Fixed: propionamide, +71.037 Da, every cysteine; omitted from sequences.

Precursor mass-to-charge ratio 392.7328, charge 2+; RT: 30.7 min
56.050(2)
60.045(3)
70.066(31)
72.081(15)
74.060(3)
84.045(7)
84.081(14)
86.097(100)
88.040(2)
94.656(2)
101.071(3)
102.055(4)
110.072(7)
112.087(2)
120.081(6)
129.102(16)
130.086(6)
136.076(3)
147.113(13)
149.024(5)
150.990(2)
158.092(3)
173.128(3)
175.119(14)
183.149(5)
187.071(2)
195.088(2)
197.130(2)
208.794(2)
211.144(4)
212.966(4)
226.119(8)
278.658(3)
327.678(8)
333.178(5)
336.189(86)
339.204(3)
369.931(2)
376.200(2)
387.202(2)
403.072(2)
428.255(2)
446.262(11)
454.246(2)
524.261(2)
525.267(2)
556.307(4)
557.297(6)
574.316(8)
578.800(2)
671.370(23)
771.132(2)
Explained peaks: y1 = 147.113, y3 = 333.178, y4 = 446.262, y5 = 574.316, y6 = 671.370, y6²⁺ = 336.189, b2 = 211.144, b3 = 339.204, y1-H2O = 129.102, y1-NH3 = 130.086, y4-H2O = 428.255, y5-H2O = 556.307, y5-NH3 = 557.297, y5-H2O²⁺ = 278.658, y6-NH3²⁺ = 327.678, a2 = 183.149, GE internal = 187.071, PQ internal = 226.119, PQLGE internal = 525.267, immonium P = 70.066, immonium E-H2O = 84.045, immonium K-NH3 = 84.081, immonium L/I = 86.097, immonium Q = 101.071, immonium E = 102.055
Rank 1: LPQLGEK (99%)
Monoisotopic mass: 783.4491 Da | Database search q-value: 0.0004 | Neutral mass: 783.451 Da | Order not fixed by the main ion series: G5-E6

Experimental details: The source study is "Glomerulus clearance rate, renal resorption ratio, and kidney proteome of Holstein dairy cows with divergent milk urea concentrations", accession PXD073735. The analysed material came from Bos taurus. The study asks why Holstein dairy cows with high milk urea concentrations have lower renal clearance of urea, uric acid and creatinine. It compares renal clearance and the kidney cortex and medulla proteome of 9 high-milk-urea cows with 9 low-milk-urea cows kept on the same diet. Sample conditions: strain: German Holstein; material: kidney cortex and medulla; medium: total mixed ration, 15% crude protein. The sample was digested using trypsin. MS/MS acquired on Q Exactive HF.